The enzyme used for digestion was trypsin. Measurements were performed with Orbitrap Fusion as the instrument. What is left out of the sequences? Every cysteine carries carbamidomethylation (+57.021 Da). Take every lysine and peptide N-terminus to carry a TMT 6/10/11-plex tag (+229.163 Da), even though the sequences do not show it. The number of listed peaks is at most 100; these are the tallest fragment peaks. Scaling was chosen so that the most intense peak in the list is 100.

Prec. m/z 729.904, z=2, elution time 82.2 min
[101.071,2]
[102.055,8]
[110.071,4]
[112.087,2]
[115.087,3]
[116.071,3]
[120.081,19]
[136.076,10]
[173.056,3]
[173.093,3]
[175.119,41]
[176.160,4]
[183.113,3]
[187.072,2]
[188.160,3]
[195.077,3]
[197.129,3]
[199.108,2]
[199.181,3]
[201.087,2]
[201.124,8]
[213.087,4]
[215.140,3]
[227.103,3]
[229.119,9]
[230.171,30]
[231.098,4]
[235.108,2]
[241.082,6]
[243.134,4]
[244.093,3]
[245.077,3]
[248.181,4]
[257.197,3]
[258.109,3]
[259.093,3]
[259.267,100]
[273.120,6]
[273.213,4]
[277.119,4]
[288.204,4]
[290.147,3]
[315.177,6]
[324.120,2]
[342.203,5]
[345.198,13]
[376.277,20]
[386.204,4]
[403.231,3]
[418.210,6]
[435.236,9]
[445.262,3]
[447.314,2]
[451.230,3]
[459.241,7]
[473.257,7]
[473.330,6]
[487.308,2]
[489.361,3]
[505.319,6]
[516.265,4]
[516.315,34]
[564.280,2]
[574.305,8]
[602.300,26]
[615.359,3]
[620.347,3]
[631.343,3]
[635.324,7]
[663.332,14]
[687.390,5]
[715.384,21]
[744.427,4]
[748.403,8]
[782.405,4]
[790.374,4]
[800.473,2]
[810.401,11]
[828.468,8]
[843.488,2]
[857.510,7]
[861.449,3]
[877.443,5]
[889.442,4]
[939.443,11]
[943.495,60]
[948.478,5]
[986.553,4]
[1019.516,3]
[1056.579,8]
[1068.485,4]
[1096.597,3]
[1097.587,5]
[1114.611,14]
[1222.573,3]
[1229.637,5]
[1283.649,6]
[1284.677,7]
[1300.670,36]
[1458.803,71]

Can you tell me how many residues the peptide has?
Number of residues: 10.

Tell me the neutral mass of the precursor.
Using (m/z − 1.00728) × 2, the mass is 1457.793 Da.

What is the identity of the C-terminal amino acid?
The residue is arginine (R).

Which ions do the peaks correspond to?
parent = 1458.803, b6 = 943.495, y1 = 175.119, y4 = 516.315, cleaved tag = 230.171, b3 = 602.300, b4 = 715.384, y9 = 1114.611, b1 = 345.198, b5 = 828.468, a3 = 574.305, b7 = 1056.579, imm(E) = 102.055, y7 = 857.510, b2 = 473.257, y2-NH3 = 273.120, a4 = 687.390, y9-NH3 = 1097.587, internal-LLN(+0.98) = 342.203, y8 = 986.553, y3-NH3 = 386.204, y6 = 744.427, a2 = 445.262, y5 = 631.343, y3 = 403.231, y9-H2O = 1096.597, y2 = 290.147, imm(Q) = 101.071, a5 = 800.473, imm(R-NH3) = 112.087

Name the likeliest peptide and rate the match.
DQELLN(+0.98)ILDR
Chance of being right: 0.99

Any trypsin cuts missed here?
Missed cleavages: none.